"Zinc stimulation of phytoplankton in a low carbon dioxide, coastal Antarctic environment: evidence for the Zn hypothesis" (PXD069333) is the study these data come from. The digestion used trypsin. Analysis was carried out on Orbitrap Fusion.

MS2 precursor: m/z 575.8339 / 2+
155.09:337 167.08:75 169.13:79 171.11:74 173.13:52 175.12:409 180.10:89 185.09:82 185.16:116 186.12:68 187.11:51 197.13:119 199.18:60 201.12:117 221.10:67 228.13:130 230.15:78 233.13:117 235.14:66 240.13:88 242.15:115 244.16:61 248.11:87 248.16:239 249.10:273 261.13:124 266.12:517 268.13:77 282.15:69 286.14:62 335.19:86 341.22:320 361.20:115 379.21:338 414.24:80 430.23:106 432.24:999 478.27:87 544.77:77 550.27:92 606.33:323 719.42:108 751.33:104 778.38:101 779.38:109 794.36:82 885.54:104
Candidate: HQIVQIPSTK
Probability: 0.99
Modifications: none | Elemental formula: C51H87N15O15 | Calculated monoisotopic mass: 1149.6506 Da | Precursor error: +2.3 ppm | Bond coverage: 7 of 9 | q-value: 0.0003
Labelled peaks:
155.09 337 ?
167.08 75 internal PS-H2O
169.13 79 ?
171.11 74 ?
173.13 52 ?
175.12 409 ?
180.10 89 ?
185.09 82 internal PS
185.16 116 ?
186.12 68 ?
187.11 51 ?
197.13 119 ?
199.18 60 ?
201.12 117 ?
221.10 67 ?
228.13 130 internal VQ
230.15 78 y2-H2O
233.13 117 ?
235.14 66 ?
240.13 88 ?
242.15 115 internal QI
244.16 61 ?
248.11 87 b2-H2O
248.16 239 y2
249.10 273 b2-NH3
261.13 124 ?
266.12 517 b2
268.13 77 internal PST-H2O
282.15 69 ?
286.14 62 internal PST
335.19 86 y3
341.22 320 internal QIV
361.20 115 b3-H2O
379.21 338 b3
414.24 80 y4-H2O
430.23 106 ?
432.24 999 y4
478.27 87 b4
544.77 77 ?
550.27 92 ?
606.33 323 b5
719.42 108 b6
751.33 104 ?
778.38 101 ?
779.38 109 ?
794.36 82 ?
885.54 104 y8